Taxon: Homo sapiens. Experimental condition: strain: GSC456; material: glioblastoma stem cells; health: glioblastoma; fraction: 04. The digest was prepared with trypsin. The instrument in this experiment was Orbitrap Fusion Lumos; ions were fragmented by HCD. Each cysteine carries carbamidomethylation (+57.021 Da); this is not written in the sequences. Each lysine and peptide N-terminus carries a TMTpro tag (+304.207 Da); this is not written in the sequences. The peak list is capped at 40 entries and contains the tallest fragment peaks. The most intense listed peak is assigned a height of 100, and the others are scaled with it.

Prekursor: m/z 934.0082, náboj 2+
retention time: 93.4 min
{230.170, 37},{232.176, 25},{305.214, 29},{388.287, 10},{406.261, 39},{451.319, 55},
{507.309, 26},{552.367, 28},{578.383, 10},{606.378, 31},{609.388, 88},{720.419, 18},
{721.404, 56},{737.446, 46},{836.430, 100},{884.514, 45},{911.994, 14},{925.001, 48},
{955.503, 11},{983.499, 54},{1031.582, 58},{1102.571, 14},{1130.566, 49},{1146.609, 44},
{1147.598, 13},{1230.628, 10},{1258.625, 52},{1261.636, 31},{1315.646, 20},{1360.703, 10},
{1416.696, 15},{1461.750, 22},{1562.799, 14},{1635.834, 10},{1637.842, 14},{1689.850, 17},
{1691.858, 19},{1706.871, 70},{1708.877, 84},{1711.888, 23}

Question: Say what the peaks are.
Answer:
| m/z | ion |
|---|---|
| 305.214 | tag ion |
| 406.261 | b1 |
| 451.319 | y1 |
| 507.309 | b2 |
| 552.367 | y2 |
| 578.383 | a3 |
| 606.378 | b3 |
| 609.388 | y3 |
| 720.419 | y4-NH3 |
| 721.404 | b4 |
| 737.446 | y4 |
| 836.430 | b5 |
| 884.514 | y5 |
| 925.001 | p-H2O++ |
| 955.503 | a6 |
| 983.499 | b6 |
| 1031.582 | y6 |
| 1102.571 | a7 |
| 1130.566 | b7 |
| 1146.609 | y7 |
| 1230.628 | a8 |
| 1258.625 | b8 |
| 1261.636 | y8 |
| 1315.646 | b9 |
| 1360.703 | y9 |
| 1416.696 | b10 |
| 1461.750 | y10 |

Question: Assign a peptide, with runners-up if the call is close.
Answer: TTVDDFFQGTK 0.99

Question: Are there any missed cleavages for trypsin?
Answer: None present.